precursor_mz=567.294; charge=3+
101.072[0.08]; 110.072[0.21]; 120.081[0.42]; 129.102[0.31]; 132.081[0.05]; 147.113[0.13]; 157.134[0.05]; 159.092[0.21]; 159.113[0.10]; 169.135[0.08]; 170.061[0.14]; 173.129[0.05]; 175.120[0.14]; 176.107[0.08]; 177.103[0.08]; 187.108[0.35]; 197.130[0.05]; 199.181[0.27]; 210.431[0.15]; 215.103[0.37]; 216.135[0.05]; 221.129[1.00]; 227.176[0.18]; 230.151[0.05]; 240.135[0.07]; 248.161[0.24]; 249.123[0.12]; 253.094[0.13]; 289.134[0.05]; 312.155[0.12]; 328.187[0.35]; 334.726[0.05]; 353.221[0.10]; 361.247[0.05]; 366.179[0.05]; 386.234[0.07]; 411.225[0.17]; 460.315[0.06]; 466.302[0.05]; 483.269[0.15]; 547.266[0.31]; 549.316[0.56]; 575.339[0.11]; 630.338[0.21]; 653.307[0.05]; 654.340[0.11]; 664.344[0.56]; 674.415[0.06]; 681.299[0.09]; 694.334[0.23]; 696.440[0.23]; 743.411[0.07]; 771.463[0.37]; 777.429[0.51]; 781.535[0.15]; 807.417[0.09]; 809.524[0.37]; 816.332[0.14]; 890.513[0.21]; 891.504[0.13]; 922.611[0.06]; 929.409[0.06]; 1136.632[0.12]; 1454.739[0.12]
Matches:
1. TFWEHDIPVDVITK (firm, 99%)
PTMs: none
Formula: C80H118N18O23
Theoretical neutral mass: 1698.8617 Da
Explained intensity: 39%
Source protein: Beta-galactosidase GanA (ganA, O07012)
Protein positions: 434-447
Taxon: Bacillus subtilis
Observed mass: 1698.860 Da
Assigned peaks:
101.072[0.08] [?]; 110.072[0.21] [immonium H]; 120.081[0.42] [immonium F]; 129.102[0.31] [y1-H2O]; 132.081[0.05] [?]; 147.113[0.13] [y1]; 157.134[0.05] [?]; 159.092[0.21] [immonium W]; 159.113[0.10] [?]; 169.135[0.08] [?]; 170.061[0.14] [?]; 173.129[0.05] [?]; 175.120[0.14] [?]; 176.107[0.08] [?]; 177.103[0.08] [?]; 187.108[0.35] [?]; 197.130[0.05] [?]; 199.181[0.27] [?]; 210.431[0.15] [?]; 215.103[0.37] [?]; 216.135[0.05] [?]; 221.129[1.00] [a2]; 227.176[0.18] [?]; 230.151[0.05] [y2-H2O]; 240.135[0.07] [?]; 248.161[0.24] [y2]; 249.123[0.12] [b2]; 253.094[0.13] [?]; 289.134[0.05] [?]; 312.155[0.12] [internal-PVD]; 328.187[0.35] [internal-DVI]; 334.726[0.05] [?]; 353.221[0.10] [?]; 361.247[0.05] [y3]; 366.179[0.05] [internal-HDI]; 386.234[0.07] [y7++]; 411.225[0.17] [internal-PVDV]; 460.315[0.06] [y4]; 466.302[0.05] [?]; 483.269[0.15] [?]; 547.266[0.31] [?]; 549.316[0.56] [?]; 575.339[0.11] [y5]; 630.338[0.21] [?]; 653.307[0.05] [?]; 654.340[0.11] [?]; 664.344[0.56] [?]; 674.415[0.06] [y6]; 681.299[0.09] [?]; 694.334[0.23] [?]; 696.440[0.23] [?]; 743.411[0.07] [?]; 771.463[0.37] [y7]; 777.429[0.51] [?]; 781.535[0.15] [?]; 807.417[0.09] [?]; 809.524[0.37] [?]; 816.332[0.14] [b6]; 890.513[0.21] [?]; 891.504[0.13] [?]; 922.611[0.06] [?]; 929.409[0.06] [b7]; 1136.632[0.12] [y10]; 1454.739[0.12] [?]

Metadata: The origin of the sample is Bacillus subtilis subsp. subtilis str. 168. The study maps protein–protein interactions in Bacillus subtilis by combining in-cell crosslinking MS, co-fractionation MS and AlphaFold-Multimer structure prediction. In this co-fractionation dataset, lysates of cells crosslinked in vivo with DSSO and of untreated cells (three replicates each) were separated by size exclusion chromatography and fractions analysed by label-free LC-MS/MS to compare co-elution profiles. Experimental condition: strain: 168. Enzyme: trypsin. These spectra were measured on Q Exactive.